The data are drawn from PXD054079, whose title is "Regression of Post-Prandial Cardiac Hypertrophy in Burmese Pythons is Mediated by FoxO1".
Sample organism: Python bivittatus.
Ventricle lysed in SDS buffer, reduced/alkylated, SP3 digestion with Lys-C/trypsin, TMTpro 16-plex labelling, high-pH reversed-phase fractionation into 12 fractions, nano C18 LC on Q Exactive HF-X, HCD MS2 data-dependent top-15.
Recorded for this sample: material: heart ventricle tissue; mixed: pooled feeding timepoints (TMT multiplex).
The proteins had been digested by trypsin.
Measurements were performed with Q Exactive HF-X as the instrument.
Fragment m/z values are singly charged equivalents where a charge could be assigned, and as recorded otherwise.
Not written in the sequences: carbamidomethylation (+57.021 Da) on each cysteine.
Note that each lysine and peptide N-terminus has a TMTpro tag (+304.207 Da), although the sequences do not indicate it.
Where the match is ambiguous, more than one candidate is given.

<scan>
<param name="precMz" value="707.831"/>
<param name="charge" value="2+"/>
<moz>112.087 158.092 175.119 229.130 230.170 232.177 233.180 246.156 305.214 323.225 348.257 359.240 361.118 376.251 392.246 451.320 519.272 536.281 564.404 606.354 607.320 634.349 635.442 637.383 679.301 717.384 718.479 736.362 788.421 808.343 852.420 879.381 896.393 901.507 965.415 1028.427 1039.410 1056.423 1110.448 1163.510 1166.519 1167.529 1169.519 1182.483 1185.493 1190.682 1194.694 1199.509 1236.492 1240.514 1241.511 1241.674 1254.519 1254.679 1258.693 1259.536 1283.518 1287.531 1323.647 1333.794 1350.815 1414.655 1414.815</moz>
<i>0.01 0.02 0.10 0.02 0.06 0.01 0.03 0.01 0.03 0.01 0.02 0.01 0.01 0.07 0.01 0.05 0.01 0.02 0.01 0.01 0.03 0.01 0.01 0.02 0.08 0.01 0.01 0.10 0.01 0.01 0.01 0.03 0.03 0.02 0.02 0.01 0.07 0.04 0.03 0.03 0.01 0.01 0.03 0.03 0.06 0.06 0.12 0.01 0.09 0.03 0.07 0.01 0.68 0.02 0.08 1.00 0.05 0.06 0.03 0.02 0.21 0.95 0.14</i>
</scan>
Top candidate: ACAECCLAR (good, 90%)
Modified residues: only the fixed ones
Chemical formula: C49[13C]7H96N16[15N]2O18S3
Calculated mass: 1413.6488 Da
Explained intensity: 35%
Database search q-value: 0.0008
Residues the ladder does not order: none
Fragment annotation:
m/z 1414.66: parent
m/z 175.12: y1
m/z 736.36: b4
m/z 679.30: y5
m/z 1039.41: y8
m/z 376.25: b1
m/z 1056.42: b6
m/z 305.21: intact tag
m/z 896.39: b5
m/z 879.38: y7
m/z 607.32: b3
m/z 536.28: b2
m/z 348.26: a1
m/z 158.09: y1-NH3
m/z 229.13: y2-NH3
m/z 808.34: y6
m/z 1028.43: a6
m/z 246.16: y2
m/z 519.27: y4
m/z 112.09: imm(R-NH3)
m/z 359.24: y3